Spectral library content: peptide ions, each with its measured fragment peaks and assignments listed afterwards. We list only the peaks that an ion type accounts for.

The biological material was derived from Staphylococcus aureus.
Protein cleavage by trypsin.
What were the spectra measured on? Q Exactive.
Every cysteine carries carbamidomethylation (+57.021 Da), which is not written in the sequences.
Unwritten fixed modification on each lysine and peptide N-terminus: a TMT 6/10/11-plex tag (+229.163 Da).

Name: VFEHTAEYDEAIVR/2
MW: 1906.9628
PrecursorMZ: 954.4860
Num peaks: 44
110.071 155 H immonium
112.087 45 R-NH3 immonium
158.092 70 y1-NH3
175.119 593 y1
201.087 39 internal AE
230.170 999 cleaved tag
239.114 48 internal HT
257.161 137 y2-NH3
274.187 80 y2
301.243 460 a1
316.113 40 internal DEA
329.238 619 b1
387.270 40 y3
414.176 46 internal FEH
448.312 84 a2
458.308 312 y4
476.306 299 b2
479.177 40 internal AEYD
569.340 45 y5-H2O
577.354 168 a3
587.351 747 y5
605.349 504 b3
702.376 60 y6
714.413 130 a4
725.837 152 b10++
742.408 248 b4
761.356 87 b11++
815.459 39 a5
825.442 59 b5-H2O
843.455 163 b5
865.440 173 y7
896.482 67 b6-H2O
914.492 95 b6
994.485 70 y8
1015.540 39 a7
1043.535 257 b7
1065.520 199 y9
1166.569 199 y10
1206.599 59 b8
1285.614 45 y11-H2O
1303.624 308 y11
1321.624 280 b9
1432.666 78 y12
1579.737 145 y13
Posterior probability: 0.99

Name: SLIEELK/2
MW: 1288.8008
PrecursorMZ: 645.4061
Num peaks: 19
102.055 39 E immonium
230.170 999 cleaved tag
289.207 75 a1
317.202 241 b1
376.276 477 y1
402.291 110 a2
412.276 43 b2-H2O
430.286 310 b2
489.359 221 y2
515.378 53 a3
543.370 223 b3
618.402 137 y3
672.413 219 b4
729.433 50 y4-H2O
773.460 59 a5
801.455 281 b5
860.527 178 y5
914.540 124 b6
973.615 113 y6
Posterior probability: 0.99

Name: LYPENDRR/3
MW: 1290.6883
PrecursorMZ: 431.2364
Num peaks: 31
112.087 221 R-NH3 immonium
175.119 578 y1
199.108 68 internal PE-CO
215.114 31 y3-NH3++
223.627 53 y3++
227.103 70 internal PE
230.170 401 cleaved tag
313.210 84 y2-H2O
314.193 186 y2-NH3
315.259 230 a1
331.220 937 y2
341.145 33 internal PEN
343.254 805 b1
429.220 67 y3-NH3
456.172 103 internal PEND
478.323 200 a2
506.318 999 b2
542.279 29 y4-H2O
543.263 263 y4-NH3
560.290 229 y4
612.273 86 internal PENDR
671.322 30 y5-H2O
672.305 117 y5-NH3
704.414 52 a4
732.413 90 b4
768.375 85 y6-H2O
769.359 276 y6-NH3
786.385 330 y6
932.420 88 y7-NH3
949.449 184 y7
961.484 82 b6
Posterior probability: 0.99

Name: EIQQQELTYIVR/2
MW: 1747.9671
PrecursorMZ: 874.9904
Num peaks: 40
101.071 55 Q immonium
112.087 53 R-NH3 immonium
136.076 312 Y immonium
158.093 71 y1-NH3
175.119 736 y1
230.170 876 cleaved tag
257.125 55 internal QQ
257.161 150 y2-NH3
274.187 111 y2
331.218 378 a1
359.213 999 b1
370.244 64 y3-NH3
387.272 84 y3
444.302 198 a2
472.297 426 b2
550.335 107 y4
572.362 68 a3
600.360 465 b3
651.382 114 y5
700.420 73 a4
728.413 332 b4
764.466 295 y6
828.476 61 a5
856.471 257 b5
893.508 189 y7
957.523 69 a6
985.515 475 b6
1021.568 260 y8
1098.600 208 b7
1131.610 63 y9-H2O
1149.627 310 y9
1181.635 330 b8-H2O
1199.648 241 b8
1259.680 70 y10-H2O
1260.657 110 y10-NH3
1277.685 496 y10
1344.701 128 b9-H2O
1362.713 114 b9
1390.769 526 y11
1475.790 104 b10
Posterior probability: 0.99

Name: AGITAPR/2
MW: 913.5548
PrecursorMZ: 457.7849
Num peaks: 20
112.087 138 R-NH3 immonium
158.092 118 y1-NH3
175.119 324 y1
230.170 999 cleaved tag
255.145 588 y2-NH3
272.172 119 y2
273.212 92 a1
301.207 94 b1
326.182 72 y3-NH3
343.211 44 y3
358.228 164 b2
444.256 61 y4
471.312 281 b3
544.366 52 a4
554.350 164 b4-H2O
572.360 531 b4
614.362 155 y6
615.402 123 a5
625.387 97 b5-H2O
643.397 383 b5
Posterior probability: 0.99